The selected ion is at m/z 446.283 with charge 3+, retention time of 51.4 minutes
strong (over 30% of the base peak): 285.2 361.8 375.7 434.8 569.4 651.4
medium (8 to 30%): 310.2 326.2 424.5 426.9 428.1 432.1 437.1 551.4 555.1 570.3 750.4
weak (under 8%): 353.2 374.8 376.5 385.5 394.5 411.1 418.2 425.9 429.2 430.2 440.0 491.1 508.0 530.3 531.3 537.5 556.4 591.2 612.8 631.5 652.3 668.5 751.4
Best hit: EVGRLNVPVILK
Conf.: 90%
Lower-ranked matches: none in contention
Molecular formula: C61H109N17O16
Monoisotopic mass: 1335.8238 Da
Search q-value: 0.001
Protein match: 3-deoxy-7-phosphoheptulonate synthase (BAE27_06605, A0A1E7YZJ6)
Precursor neutral mass: 1335.827 Da
Stretches of unproven order: E1-V2, G3-N6, P8-K12
Labelled peaks:
y5: 569.4
b7-H2O^2: 375.7
y5^2: 285.2
b6-H2O^2 or y6-NH3^2: 326.2
b7-H2O: 750.4
y5-H2O: 551.4
y5 isotope: 570.3
b8-H2O^2: 424.5
y10^2: 555.1
y6: 668.5
b7-H2O isotope: 751.4

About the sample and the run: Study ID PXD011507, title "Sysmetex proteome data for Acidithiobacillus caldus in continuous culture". Taxon: Acidithiobacillus caldus. Acetone-precipitated proteins dissolved in urea/thiourea, reduced with DTT, alkylated with iodoacetamide, digested with LysC then trypsin, desalted on STAGE tips; nano-LC with a 180 min gradient, Orbitrap MS/MS, positive mode, data-dependent acquisition. Conditions of this sample: strain: DSM 8584; genome: GCF_000175575.2; setting: axenic continuous culture, 38 °C; medium: Mackintosh basal salt medium with 5 mM potassium tetrathionate, pH 2.0. Digestion enzyme: trypsin. Instrument: LTQ Orbitrap Elite (fragmentation by CID). Fragment m/z values are accurate only to about 0.5.